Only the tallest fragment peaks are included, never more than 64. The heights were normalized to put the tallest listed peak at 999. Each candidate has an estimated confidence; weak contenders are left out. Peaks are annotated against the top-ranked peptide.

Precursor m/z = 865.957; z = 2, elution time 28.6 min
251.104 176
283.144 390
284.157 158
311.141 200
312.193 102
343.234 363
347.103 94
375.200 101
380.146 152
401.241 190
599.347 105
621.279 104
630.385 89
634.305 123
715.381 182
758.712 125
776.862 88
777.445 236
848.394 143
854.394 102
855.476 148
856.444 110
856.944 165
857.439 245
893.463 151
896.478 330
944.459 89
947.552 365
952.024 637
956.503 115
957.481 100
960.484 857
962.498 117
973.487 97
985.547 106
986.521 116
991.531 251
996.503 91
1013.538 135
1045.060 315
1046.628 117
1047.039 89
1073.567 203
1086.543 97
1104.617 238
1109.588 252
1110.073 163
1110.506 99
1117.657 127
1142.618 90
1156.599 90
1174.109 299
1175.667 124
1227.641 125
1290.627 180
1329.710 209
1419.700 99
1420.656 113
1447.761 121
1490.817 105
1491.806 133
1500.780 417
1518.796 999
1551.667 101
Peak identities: 284.16: y3, 991.53: b9, 1104.62: b10, 1175.67: b11, 1447.76: b14, 1518.80: b15, 715.38: b14-H2O²⁺, 1500.78: b15-H2O, 856.94: parent-H2O²⁺, 857.44: parent-NH3²⁺
Suggested sequence: EFTKPIAGFIAGQSAPP 65%

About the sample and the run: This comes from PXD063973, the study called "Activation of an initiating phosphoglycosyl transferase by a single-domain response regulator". The sample comes from Myxococcus xanthus DK 1622. Conditions of this sample: strain: DK1622 background; material: cells. Proteins were cut into peptides with trypsin. Setup: Orbitrap Exploris 480, HCD.